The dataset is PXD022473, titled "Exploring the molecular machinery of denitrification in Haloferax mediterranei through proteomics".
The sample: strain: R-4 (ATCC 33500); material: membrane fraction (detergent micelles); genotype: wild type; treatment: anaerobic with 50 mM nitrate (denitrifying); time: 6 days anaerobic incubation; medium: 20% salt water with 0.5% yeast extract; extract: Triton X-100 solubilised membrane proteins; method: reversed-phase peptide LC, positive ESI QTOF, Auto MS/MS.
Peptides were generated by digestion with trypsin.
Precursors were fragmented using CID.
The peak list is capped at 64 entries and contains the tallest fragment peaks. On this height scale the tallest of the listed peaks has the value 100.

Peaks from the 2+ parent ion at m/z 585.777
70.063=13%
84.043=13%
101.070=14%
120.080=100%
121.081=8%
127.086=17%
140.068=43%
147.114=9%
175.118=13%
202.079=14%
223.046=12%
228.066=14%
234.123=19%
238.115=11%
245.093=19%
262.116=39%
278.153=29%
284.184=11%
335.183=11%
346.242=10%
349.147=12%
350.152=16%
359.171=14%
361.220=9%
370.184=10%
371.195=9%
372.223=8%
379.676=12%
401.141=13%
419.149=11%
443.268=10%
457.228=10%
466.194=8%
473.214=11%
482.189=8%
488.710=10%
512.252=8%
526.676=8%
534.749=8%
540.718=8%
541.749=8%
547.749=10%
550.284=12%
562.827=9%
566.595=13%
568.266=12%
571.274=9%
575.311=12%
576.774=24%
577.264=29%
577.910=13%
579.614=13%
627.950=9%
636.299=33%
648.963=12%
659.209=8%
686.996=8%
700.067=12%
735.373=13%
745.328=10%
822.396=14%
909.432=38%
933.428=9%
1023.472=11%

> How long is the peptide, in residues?
A total of 10 residues.

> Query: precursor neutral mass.
Applying (m/z − 1.00728) × 2 yields 1169.539 Da.

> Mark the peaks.
y1 +K = 147.114 | y2 +M = 278.153 | y6 = 735.373 | y7 +S = 822.396 | y8 +S = 909.432 | y9 +N = 1023.472 | y9(2+) = 512.252 | b2 +FN = 262.116 | b3 +S = 349.147 | b6 +SVT = 636.299 | b2-NH3 = 245.093 | b4-NH3 = 419.149 | a2 = 234.123 | precursor-H2O(2+) = 576.774 | precursor-NH3(2+) = 577.264 | Imm-E-H2O = 84.043 | Imm-Q = 101.070 | Imm-F = 120.080

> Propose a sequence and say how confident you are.
FNSSVTEQMK
Confidence in the match: confident
Not ruled out: nothing close

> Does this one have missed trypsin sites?
No.

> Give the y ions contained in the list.
y1, y2, y6, y7, y8 and y9.